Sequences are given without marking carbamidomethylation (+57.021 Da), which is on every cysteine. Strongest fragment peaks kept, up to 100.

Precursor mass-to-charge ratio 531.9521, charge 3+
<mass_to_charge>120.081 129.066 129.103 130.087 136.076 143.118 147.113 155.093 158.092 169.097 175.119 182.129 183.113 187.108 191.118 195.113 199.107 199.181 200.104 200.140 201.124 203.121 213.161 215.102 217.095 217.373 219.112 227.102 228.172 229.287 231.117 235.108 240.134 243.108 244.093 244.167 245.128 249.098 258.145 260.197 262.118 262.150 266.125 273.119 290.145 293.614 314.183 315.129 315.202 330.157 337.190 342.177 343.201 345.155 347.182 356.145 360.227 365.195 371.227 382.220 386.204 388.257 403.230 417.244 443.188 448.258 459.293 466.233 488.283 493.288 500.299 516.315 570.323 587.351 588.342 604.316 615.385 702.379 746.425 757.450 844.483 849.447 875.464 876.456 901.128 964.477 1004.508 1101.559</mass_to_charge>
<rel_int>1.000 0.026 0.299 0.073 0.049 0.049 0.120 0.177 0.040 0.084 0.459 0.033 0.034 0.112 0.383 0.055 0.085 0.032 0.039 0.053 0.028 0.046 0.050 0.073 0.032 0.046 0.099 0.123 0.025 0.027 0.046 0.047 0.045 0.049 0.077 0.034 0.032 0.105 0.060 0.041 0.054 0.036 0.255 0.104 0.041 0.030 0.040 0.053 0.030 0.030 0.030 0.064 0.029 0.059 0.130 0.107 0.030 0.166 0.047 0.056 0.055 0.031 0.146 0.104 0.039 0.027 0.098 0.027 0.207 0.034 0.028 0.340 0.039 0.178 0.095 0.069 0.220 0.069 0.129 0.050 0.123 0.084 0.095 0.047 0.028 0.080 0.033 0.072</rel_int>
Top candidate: HQVKPEEMVILDR
Posterior probability: 0.99
Also possible: -
Monoisotopic mass: 1592.8345 Da
Mass error: +0.0 ppm
Matched intensity: 31%
Cleavages seen: 11 of 12
From protein: Isoleucine--tRNA ligase (ileS, B4F2T5)
Organism: Proteus mirabilis
Neutral mass: 1592.834 Da
Annotation: y1 175.119, y2 290.145, y3 403.230, y4 516.315, y5 615.385, y6 746.425, y7 875.464, y8 1004.508, y9 1101.559, b2 266.125, b3 365.195, b4 493.288, y1-NH3 158.092, y2-NH3 273.119, y3-NH3 386.204, b2-NH3 249.098, b3-H2O 347.182, internal PEE 356.145
Likely also present: VDFNEAQLK (2+), giving y1 147.113, b2 215.102, y2 260.197, y3 388.257, y4 459.293, y6 702.379, y7 849.447, y8 964.477

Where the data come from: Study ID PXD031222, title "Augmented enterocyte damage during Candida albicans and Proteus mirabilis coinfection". The study covers Candida albicans and Proteus mirabilis HI4320. The study asks why coinfection of enterocytes with Candida albicans and Proteus mirabilis causes more host cell damage than either microbe alone. For proteomics, P. mirabilis was grown in plain cell culture medium (KBM) or in Candida-conditioned KBM (CCM) for 5 h. Bacterial pellets (proteome) and supernatants (secretome) were analysed to compare hemolysin HpmA abundance. Conditions of this sample: strain: HI4320; medium: KBM cell culture medium; treatment: none (unconditioned medium); time: 5 h. Proteolytic enzyme: trypsin. Recorded on Q Exactive HF.